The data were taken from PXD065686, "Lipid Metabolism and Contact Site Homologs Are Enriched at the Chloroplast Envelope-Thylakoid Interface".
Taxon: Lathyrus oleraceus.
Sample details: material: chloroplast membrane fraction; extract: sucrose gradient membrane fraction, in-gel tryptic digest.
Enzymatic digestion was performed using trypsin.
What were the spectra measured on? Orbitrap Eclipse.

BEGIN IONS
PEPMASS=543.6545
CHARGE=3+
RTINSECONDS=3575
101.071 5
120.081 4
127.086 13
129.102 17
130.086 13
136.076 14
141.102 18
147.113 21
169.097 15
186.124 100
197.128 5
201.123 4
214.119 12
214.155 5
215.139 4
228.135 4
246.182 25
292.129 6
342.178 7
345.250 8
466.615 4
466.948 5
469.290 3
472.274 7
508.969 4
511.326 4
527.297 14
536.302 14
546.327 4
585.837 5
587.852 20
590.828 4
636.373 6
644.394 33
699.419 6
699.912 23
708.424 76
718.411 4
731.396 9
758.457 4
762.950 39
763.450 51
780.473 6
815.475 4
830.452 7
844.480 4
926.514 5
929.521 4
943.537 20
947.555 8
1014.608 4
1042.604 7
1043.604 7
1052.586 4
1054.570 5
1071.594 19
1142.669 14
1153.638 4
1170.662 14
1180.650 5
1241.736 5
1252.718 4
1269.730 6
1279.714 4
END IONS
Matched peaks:
  147.11 y1
  246.18 y2
  345.25 y3
  636.37 y5
  947.56 y8
  587.85 y10^2+
  644.39 y11^2+
  708.42 y12^2+
  214.12 b2
  342.18 b3
  129.10 y1-H2O
  130.09 y1-NH3
  699.42 y12-H2O^2+
  699.91 y12-NH3^2+
  186.12 a2
  197.13 internal-TL-H2O
  215.14 internal-TL
  228.14 internal-VQ
  292.13 internal-YQ
  469.29 internal-QIAR
  101.07 immonium Q
  136.08 immonium Y
Proposed peptides:
  NVQIARPTLYQVVK (0.99)
Elemental formula: C74H125N21O20 | Precursor error: +0.4 ppm | Matched intensity: 52% | Cleavages seen: 8 of 13 | From protein: Bifunctional nuclease 1 (KIW84_050521, A0A9D5ACI1) | Position in protein: 164-177 | Measured neutral mass: 1627.942 Da | Residues the ladder does not order: N1-V2, A5-R6, P7-L9, Y10-Q11